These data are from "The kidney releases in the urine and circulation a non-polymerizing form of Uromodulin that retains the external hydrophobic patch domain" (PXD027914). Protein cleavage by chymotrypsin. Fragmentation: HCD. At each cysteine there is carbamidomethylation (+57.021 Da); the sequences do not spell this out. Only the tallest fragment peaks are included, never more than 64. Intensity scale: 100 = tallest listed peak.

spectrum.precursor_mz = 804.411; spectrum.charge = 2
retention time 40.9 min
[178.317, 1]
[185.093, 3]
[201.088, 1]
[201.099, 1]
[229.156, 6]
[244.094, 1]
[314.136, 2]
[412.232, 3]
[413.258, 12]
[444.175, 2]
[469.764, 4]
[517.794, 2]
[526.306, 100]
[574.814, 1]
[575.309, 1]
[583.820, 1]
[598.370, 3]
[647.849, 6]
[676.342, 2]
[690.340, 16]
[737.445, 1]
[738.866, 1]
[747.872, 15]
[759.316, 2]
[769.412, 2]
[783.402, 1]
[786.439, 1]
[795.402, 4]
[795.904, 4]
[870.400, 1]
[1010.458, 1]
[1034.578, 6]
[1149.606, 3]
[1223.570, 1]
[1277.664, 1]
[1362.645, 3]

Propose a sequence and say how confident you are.
1. [Acetyl]-AAEQDPEARAAARPL: near certain

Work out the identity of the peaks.
526.306  y10^2+
690.340  b13^2+
413.258  y8^2+
647.849  y12^2+
1034.578  y10-NH3
229.156  y2
795.904  precursor-NH3^2+
795.402  precursor-H2O^2+
598.370  y6
1149.606  y11-NH3
185.093  b2
1362.645  b13-NH3
517.794  y10-NH3^2+
314.136  b3
444.175  internal AEQD
201.088  internal AE
244.094  internal QD
1010.458  b9
1223.570  b12
738.866  b14^2+
583.820  y11^2+
574.814  y11-H2O^2+
575.309  y11-NH3^2+
1277.664  y12-NH3
737.445  y7-NH3

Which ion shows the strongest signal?
m/z 526.306, ion y10^2+, the last 10 residues (PEARAAARPL), charge 2+.

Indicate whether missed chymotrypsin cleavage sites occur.
Count: 0.